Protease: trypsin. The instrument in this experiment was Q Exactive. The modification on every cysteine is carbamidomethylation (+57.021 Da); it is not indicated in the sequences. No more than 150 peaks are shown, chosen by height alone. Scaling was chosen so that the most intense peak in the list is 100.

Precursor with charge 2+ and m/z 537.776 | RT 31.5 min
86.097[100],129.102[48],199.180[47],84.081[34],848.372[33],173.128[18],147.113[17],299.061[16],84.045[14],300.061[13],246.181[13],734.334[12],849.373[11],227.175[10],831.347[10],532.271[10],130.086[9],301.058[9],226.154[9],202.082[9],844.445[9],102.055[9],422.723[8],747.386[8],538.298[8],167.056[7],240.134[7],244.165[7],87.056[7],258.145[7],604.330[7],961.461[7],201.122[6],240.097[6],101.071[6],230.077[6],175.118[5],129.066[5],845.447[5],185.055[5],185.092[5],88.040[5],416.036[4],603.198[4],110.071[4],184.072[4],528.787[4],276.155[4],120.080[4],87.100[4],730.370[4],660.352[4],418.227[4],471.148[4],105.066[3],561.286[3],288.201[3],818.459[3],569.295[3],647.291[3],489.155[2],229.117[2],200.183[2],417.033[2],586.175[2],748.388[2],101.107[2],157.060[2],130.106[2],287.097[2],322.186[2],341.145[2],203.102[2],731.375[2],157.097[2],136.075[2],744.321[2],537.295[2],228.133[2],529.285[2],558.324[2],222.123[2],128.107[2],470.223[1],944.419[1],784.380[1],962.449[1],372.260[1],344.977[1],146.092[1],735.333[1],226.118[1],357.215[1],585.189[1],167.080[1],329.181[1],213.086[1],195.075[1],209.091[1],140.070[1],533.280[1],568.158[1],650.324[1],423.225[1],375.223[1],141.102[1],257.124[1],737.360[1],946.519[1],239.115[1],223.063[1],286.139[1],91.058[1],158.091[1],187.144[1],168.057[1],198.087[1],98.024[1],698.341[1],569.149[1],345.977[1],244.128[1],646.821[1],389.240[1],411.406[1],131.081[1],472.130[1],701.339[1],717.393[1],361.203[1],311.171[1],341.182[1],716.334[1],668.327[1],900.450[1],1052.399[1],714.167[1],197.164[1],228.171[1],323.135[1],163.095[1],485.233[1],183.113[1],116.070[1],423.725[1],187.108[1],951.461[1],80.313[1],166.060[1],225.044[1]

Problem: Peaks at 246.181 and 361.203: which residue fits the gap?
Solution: The gap is 115.022, which matches aspartate (D), residue mass 115.027.

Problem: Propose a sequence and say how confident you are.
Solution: LLNSDNGDVK
Assignment confidence: high, 99%

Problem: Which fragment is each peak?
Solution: 147.11 [y_1], 246.18 [y_2], 361.20 [y_3], 418.23 [y_4], 532.27 [y_5], 647.29 [y_6], 734.33 [y_7], 848.37 [y_8], 961.46 [y_9], 227.18 [b_2], 129.10 [y_1-H2O], 130.09 [y_1-NH3], 228.17 [y_2-H2O], 831.35 [y_8-NH3], 199.18 [a_2], 287.10 [internal DNG], 84.08 [imm. K-NH3], 86.10 [imm. L/I], 87.06 [imm. N], 88.04 [imm. D], 101.11 [imm. K], 87.10 [imm. L/I isotope], 130.11 [y_1-H2O isotope], 200.18 [a_2 isotope], 533.28 [y_5 isotope], 735.33 [y_7 isotope], 849.37 [y_8 isotope]